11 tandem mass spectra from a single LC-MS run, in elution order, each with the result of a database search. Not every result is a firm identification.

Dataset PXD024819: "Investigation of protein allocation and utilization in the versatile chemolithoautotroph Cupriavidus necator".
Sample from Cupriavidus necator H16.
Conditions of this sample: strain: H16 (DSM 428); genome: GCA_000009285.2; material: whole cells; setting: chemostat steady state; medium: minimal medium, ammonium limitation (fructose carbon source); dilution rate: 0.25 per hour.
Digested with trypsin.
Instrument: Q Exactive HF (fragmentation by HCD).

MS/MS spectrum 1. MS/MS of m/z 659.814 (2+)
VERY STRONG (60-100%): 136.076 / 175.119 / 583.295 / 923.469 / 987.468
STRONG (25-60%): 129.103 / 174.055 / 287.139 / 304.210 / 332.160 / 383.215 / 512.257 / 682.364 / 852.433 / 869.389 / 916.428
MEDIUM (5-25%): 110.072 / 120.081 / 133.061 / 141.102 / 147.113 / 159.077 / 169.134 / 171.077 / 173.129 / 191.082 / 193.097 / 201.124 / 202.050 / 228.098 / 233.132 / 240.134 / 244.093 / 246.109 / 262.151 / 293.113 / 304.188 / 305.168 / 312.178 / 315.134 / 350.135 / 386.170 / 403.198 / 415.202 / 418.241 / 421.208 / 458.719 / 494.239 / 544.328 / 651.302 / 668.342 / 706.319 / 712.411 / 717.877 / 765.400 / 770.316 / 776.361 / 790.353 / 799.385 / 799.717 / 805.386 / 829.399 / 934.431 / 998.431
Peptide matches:
  W[+31.9898]IASM[+15.9949]VAEAHR	90%
Labelled peaks:
175.119,y(1)
312.178,y(2)
383.215,y(3)
512.257,y(4)
583.295,y(5)
682.364,y(6)
829.399,y(7)
415.202,y(7)(2+)
916.428,y(8)
458.719,y(8)(2+)
987.468,y(9)
494.239,y(9)(2+)
332.160,b(2)
403.198,b(3)
765.400,y(7)-CH4SO
852.433,y(8)-CH4SO
923.469,y(9)-CH4SO
191.082,a(1)
651.302,precursor-NH3(2+)
110.072,H immonium

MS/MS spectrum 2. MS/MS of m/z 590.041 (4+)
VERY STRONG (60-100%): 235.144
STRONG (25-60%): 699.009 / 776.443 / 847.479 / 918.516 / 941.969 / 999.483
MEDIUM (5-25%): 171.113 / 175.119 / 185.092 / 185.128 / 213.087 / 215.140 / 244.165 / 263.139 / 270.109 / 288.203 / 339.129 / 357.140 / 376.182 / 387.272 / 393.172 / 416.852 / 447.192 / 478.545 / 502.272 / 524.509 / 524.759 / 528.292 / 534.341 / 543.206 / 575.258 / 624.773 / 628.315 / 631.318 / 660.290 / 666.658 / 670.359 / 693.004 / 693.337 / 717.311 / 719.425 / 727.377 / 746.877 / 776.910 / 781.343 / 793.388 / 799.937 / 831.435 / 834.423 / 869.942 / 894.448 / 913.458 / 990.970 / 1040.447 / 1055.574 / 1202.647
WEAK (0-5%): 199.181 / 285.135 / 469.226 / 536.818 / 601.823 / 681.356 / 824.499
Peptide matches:
  VYPN[+0.9840]GSADVNHFHAAGGAGFVIR	90%
Labelled peaks:
175.119,y(1)
288.203,y(2)
387.272,y(3)
534.341,y(4)
719.425,y(7)
776.443,y(8)
847.479,y(9)
918.516,y(10)
1055.574,y(11)
528.292,y(11)(2+)
1202.647,y(12)
601.823,y(12)(2+)
670.359,y(13)(2+)
727.377,y(14)(2+)
776.910,y(15)(2+)
834.423,y(16)(2+)
869.942,y(17)(2+)
913.458,y(18)(2+)
941.969,y(19)(2+)
628.315,y(19)(3+)
999.483,y(20)(2+)
666.658,y(20)(3+)
699.009,y(21)(3+)
524.509,y(21)(4+)
263.139,b(2)
990.970,y(20)-NH3(2+)
235.144,a(2)
185.092,int. PN[+0.9840]-CO
213.087,int. PN[+0.9840]
270.109,int. PN[+0.9840]G
285.135,int. HF
357.140,int. PN[+0.9840]GS
543.206,int. PN[+0.9840]GSAD
524.759,y(21)(4+) M+1

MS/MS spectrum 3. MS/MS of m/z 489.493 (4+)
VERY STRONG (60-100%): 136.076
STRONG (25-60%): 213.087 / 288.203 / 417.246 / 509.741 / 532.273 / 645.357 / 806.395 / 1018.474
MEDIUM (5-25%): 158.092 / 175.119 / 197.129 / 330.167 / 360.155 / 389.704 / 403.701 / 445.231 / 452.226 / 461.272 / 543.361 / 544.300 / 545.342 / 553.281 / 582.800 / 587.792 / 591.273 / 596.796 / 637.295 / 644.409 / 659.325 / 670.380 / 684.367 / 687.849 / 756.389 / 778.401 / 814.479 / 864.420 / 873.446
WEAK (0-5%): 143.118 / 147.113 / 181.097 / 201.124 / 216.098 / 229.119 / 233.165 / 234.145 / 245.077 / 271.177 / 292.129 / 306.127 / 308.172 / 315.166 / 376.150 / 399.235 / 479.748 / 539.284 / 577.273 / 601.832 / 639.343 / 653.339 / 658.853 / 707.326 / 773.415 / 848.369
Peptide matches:
  VAHHVDFPDYQLDELR isolated at M+1	99%
Labelled peaks:
175.119,y(1)
288.203,y(2)
417.246,y(3)
532.273,y(4)
645.357,y(5)
773.415,y(6)
308.172,b(3)
445.231,b(4)
544.300,b(5)
659.325,b(6)
330.167,b(6)(2+)
806.395,b(7)
403.701,b(7)(2+)
452.226,b(8)(2+)
1018.474,b(9)
509.741,b(9)(2+)
591.273,b(10)(2+)
158.092,y(1)-NH3
271.177,y(2)-NH3
399.235,y(3)-H2O
756.389,y(6)-NH3
143.118,a(2)
778.401,a(7)
201.124,int. LD-CO
213.087,int. PD
229.119,int. LD
245.077,int. DE
292.129,int. YQ
360.155,int. DFP
376.150,int. PDY
136.076,Y immonium

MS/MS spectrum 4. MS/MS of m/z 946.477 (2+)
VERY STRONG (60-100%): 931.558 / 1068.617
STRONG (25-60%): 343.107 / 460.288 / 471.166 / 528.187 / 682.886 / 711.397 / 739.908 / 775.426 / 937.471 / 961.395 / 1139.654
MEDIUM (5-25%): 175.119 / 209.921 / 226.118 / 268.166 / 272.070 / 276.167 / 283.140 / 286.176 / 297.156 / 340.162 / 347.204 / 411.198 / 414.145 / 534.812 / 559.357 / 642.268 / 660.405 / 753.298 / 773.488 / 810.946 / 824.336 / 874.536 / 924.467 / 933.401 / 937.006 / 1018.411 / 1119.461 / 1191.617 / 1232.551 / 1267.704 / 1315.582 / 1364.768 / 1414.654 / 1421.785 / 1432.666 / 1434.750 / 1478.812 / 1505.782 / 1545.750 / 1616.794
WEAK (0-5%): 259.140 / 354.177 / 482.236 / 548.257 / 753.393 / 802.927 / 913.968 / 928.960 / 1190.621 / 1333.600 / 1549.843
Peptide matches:
  C[+57.0215]Q[-17.0265]AAGGPQAHGTLTVLATR	90%
Labelled peaks:
175.119,y(1)
276.167,y(2)
347.204,y(3)
460.288,y(4)
559.357,y(5)
660.405,y(6)
773.488,y(7)
874.536,y(8)
931.558,y(9)
1068.617,y(10)
534.812,y(10)(2+)
1139.654,y(11)
1267.704,y(12)
1364.768,y(13)
682.886,y(13)(2+)
1421.785,y(14)
711.397,y(14)(2+)
1478.812,y(15)
739.908,y(15)(2+)
1549.843,y(16)
775.426,y(16)(2+)
810.946,y(17)(2+)
272.070,b(2)
343.107,b(3)
414.145,b(4)
471.166,b(5)
528.187,b(6)
753.298,b(8)
824.336,b(9)
961.395,b(10)
1018.411,b(11)
1119.461,b(12)
1232.551,b(13)
1333.600,b(14)
1432.666,b(15)
1545.750,b(16)
1616.794,b(17)
259.140,y(2)-NH3
1315.582,b(14)-H2O
1414.654,b(15)-H2O
933.401,a(10)
937.471,precursor-H2O(2+)
226.118,int. PQ
268.166,int. LAT-H2O
283.140,int. GPQ
286.176,int. LAT
297.156,int. PQA
340.162,int. GGPQ
354.177,int. GPQA

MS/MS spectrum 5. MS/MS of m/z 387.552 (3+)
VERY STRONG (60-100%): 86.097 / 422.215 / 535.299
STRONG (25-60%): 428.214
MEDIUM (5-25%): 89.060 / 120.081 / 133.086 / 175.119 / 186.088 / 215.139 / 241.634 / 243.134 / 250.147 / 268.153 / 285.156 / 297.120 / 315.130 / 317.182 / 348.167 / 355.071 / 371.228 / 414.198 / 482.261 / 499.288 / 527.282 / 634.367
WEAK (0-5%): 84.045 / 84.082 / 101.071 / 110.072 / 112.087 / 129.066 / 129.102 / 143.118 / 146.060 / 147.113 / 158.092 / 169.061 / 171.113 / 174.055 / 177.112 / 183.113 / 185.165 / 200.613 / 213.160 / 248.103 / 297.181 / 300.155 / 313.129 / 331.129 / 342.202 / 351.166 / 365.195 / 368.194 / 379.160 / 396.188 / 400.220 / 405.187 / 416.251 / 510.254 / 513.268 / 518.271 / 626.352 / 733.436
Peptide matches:
  LEGQVVLGW[+3.9949]R	90%
Labelled peaks:
175.119,y(1)
365.195,y(2)
422.215,y(3)
535.299,y(4)
268.153,y(4)(2+)
634.367,y(5)
733.436,y(6)
243.134,b(2)
300.155,b(3)
428.214,b(4)
527.282,b(5)
626.352,b(6)
158.092,y(1)-NH3
348.167,y(2)-NH3
405.187,y(3)-NH3
518.271,y(4)-NH3
510.254,b(5)-NH3
215.139,a(2)
400.220,a(4)
499.288,a(5)
143.118,int. LG-CO
171.113,int. LG
185.165,int. VL-CO
186.088,int. GQ
213.160,int. VL
248.103,int. GW[+3.9949]
285.156,int. GQV
297.120,int. EGQ-H2O
315.130,int. EGQ
414.198,int. EGQV
84.045,E-H2O immonium
86.097,L/I immonium
101.071,Q immonium
112.087,R-NH3 immonium

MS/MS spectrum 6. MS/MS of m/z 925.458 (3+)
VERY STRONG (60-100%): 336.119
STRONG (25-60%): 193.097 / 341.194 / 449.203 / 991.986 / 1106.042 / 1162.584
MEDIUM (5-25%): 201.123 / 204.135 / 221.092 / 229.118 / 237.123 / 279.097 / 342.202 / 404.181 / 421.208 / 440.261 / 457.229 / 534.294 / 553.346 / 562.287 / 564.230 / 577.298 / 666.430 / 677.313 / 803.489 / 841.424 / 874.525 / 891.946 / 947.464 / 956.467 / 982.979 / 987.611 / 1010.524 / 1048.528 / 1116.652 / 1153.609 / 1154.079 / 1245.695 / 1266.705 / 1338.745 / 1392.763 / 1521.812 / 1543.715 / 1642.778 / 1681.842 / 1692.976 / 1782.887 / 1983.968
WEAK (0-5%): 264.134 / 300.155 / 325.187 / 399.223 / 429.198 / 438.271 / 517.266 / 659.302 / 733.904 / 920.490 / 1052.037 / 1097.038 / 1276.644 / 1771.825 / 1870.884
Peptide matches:
  GYDILDIAETC[+57.0215]EFEEIAHLLVHGK isolated at M+2	99%
Labelled peaks:
204.135,y(2)
341.194,y(3)
440.261,y(4)
553.346,y(5)
666.430,y(6)
803.489,y(7)
874.525,y(8)
987.611,y(9)
1116.652,y(10)
1245.695,y(11)
1392.763,y(12)
1521.812,y(13)
1681.842,y(14)
841.424,y(14)(2+)
1782.887,y(15)
891.946,y(15)(2+)
956.467,y(16)(2+)
991.986,y(17)(2+)
1048.528,y(18)(2+)
1106.042,y(19)(2+)
1162.584,y(20)(2+)
1276.644,y(22)(2+)
221.092,b(2)
336.119,b(3)
449.203,b(4)
562.287,b(5)
677.313,b(6)
947.464,y(16)-H2O(2+)
982.979,y(17)-H2O(2+)
1097.038,y(19)-H2O(2+)
1154.079,y(20)-NH3(2+)
659.302,b(6)-H2O
193.097,a(2)
421.208,a(4)
534.294,a(5)
201.123,int. DI-CO
229.118,int. DI
279.097,int. YD
300.155,int. DIA
342.202,int. DIL
429.198,int. DIAE
457.229,int. DILD

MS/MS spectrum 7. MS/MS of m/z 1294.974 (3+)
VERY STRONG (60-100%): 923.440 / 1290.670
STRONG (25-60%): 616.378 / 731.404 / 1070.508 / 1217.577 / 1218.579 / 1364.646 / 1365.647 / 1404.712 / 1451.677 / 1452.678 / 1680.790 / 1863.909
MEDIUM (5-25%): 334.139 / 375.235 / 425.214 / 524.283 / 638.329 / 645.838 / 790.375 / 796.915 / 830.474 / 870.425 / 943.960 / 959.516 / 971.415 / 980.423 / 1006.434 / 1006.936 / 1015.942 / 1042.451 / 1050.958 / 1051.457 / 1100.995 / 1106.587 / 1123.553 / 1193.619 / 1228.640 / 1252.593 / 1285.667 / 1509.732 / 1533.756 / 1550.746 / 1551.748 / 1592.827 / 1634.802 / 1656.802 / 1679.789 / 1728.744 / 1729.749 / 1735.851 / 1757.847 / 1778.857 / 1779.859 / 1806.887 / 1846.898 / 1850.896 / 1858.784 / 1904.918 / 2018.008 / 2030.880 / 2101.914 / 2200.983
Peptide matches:
  SQQDAFLPHVESGLFTFIGATTENPSFEVN[+0.9840]GALLSR isolated at M+2	75%
  something unlisted	25%
Labelled peaks:
375.235,y(3)
616.378,y(6)
731.404,y(7)
830.474,y(8)
959.516,y(9)
1106.587,y(10)
1193.619,y(11)
1290.670,y(12)
645.838,y(12)(2+)
1404.712,y(13)
1533.756,y(14)
1634.802,y(15)
1735.851,y(16)
1806.887,y(17)
1863.909,y(18)
790.375,b(7)
1123.553,b(10)
1252.593,b(11)
1509.732,b(14)
1656.802,b(15)
1757.847,b(16)
1904.918,b(17)
2018.008,b(18)
1846.898,y(18)-NH3
870.425,b(16)-H2O(2+)
943.960,b(17)-H2O(2+)
334.139,int. DAF

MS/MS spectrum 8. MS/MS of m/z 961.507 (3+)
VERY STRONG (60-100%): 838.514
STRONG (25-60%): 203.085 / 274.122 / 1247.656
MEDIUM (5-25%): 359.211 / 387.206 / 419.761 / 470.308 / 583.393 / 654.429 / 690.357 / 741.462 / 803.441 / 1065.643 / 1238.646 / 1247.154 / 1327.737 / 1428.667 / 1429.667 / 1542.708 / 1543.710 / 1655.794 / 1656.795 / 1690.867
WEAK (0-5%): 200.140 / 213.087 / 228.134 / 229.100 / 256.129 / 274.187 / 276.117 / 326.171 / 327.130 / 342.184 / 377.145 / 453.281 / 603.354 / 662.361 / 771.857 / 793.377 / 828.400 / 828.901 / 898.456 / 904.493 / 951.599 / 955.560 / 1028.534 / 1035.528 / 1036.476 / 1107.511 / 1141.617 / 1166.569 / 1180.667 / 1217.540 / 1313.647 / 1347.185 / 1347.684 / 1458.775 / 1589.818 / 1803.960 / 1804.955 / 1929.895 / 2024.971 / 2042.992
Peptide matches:
  AMAIPDLLGGHITMMFDNLPSALPVVR isolated at M+3	99%
Labelled peaks:
274.187,y(2)
470.308,y(4)
583.393,y(5)
654.429,y(6)
741.462,y(7)
838.514,y(8)
419.761,y(8)(2+)
951.599,y(9)
1065.643,y(10)
1180.667,y(11)
1327.737,y(12)
1458.775,y(13)
1589.818,y(14)
1690.867,y(15)
1803.960,y(16)
1247.154,y(23)(2+)
203.085,b(2)
274.122,b(3)
387.206,b(4)
453.281,y(4)-NH3
1238.646,y(23)-NH3(2+)
2024.971,b(19)-NH3
359.211,a(4)
200.140,int. NL-CO
213.087,int. PD
228.134,int. NL
256.129,int. PSA
326.171,int. IPD
377.145,int. FDN
1247.656,y(23)(2+) M+1
1804.955,y(16) M+1

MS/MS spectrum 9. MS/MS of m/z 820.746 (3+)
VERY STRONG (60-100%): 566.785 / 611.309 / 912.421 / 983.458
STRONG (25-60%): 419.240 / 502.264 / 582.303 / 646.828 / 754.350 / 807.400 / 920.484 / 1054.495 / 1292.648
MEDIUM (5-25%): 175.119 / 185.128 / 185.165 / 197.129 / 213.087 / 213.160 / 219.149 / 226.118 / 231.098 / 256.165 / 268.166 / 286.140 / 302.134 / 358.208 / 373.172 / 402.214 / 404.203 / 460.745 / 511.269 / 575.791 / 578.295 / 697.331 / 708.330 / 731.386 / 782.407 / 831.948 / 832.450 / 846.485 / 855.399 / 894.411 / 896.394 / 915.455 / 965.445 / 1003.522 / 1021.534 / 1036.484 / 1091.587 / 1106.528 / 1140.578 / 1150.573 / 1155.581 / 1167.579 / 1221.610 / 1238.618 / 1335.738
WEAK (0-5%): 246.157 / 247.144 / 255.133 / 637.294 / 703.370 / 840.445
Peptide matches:
  HNLLDDVITEAALAAGTGDYPFR isolated at M+1	99%
Labelled peaks:
175.119,y(1)
419.240,y(3)
582.303,y(4)
697.331,y(5)
754.350,y(6)
855.399,y(7)
912.421,y(8)
983.458,y(9)
1054.495,y(10)
1167.579,y(11)
1238.618,y(12)
708.330,b(6)
807.400,b(7)
404.203,b(7)(2+)
920.484,b(8)
460.745,b(8)(2+)
1021.534,b(9)
511.269,b(9)(2+)
1150.573,b(10)
575.791,b(10)(2+)
1221.610,b(11)
611.309,b(11)(2+)
1292.648,b(12)
646.828,b(12)(2+)
703.370,b(13)(2+)
402.214,y(3)-NH3
894.411,y(8)-H2O
965.445,y(9)-H2O
1036.484,y(10)-H2O
1003.522,b(9)-H2O
502.264,b(9)-H2O(2+)
566.785,b(10)-H2O(2+)
185.128,int. AL
185.165,int. VI-CO
213.087,int. TE-H2O
213.160,int. VI
231.098,int. TE
256.165,int. AAL
302.134,int. TEA
373.172,int. TEAA

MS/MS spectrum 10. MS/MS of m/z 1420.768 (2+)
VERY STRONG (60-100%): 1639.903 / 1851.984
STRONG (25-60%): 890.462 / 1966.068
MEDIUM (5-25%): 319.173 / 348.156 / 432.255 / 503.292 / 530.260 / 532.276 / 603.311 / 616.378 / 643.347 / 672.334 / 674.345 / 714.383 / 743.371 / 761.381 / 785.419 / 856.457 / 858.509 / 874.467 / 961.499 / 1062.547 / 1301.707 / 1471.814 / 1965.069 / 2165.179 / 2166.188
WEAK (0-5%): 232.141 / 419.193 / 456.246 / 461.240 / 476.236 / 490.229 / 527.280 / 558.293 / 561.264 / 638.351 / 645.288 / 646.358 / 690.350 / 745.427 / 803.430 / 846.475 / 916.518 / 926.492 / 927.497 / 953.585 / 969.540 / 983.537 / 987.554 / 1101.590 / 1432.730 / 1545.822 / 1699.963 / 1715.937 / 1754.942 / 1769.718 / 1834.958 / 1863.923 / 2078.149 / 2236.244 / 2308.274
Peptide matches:
  FAEIAAASLLPDPAGITVQDLELALSGR isolated at M+2	99%
Labelled peaks:
232.141,y(2)
319.173,y(3)
432.255,y(4)
503.292,y(5)
616.378,y(6)
745.427,y(7)
858.509,y(8)
1101.590,y(10)
1301.707,y(12)
1471.814,y(14)
1639.903,y(16)
1754.942,y(17)
1851.984,y(18)
926.492,y(18)(2+)
1965.069,y(19)
2078.149,y(20)
2165.179,y(21)
348.156,b(3)
461.240,b(4)
532.276,b(5)
603.311,b(6)
674.345,b(7)
761.381,b(8)
874.467,b(9)
987.554,b(10)
1834.958,y(18)-NH3
743.371,b(8)-H2O
856.457,b(9)-H2O
969.540,b(10)-H2O
646.358,a(7)
846.475,a(9)
456.246,int. VQDL
1966.068,y(19) M+1
2166.188,y(21) M+1

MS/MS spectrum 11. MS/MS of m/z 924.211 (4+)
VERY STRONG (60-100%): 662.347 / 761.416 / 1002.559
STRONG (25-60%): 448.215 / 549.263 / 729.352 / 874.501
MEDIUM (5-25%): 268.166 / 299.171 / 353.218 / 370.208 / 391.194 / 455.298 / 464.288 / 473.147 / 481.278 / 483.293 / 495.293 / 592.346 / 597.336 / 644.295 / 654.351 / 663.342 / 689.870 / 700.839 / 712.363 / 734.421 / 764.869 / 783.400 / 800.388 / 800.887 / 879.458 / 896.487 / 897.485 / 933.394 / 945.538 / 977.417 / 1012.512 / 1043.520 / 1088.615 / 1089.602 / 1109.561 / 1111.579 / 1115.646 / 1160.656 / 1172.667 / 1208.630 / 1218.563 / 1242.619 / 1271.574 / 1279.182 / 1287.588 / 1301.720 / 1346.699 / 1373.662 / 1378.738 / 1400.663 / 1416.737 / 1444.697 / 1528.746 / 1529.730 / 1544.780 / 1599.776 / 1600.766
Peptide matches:
  ALNALNDALM[+15.9949]DELGAALTAFDQDEGIGAIVITGSER isolated at M+3	98%
Labelled peaks:
391.194,y(3)
448.215,y(4)
549.263,y(5)
662.347,y(6)
761.416,y(7)
874.501,y(8)
945.538,y(9)
1002.559,y(10)
1115.646,y(11)
1172.667,y(12)
1416.737,y(14)
1544.780,y(15)
299.171,b(3)
370.208,b(4)
483.293,b(5)
597.336,b(6)
712.363,b(7)
783.400,b(8)
896.487,b(9)
1043.520,b(10)
1287.588,b(12)
1400.663,b(13)
1599.776,b(16)
879.458,b(9)-NH3
455.298,a(5)
897.485,b(9) M+1
1600.766,b(16) M+1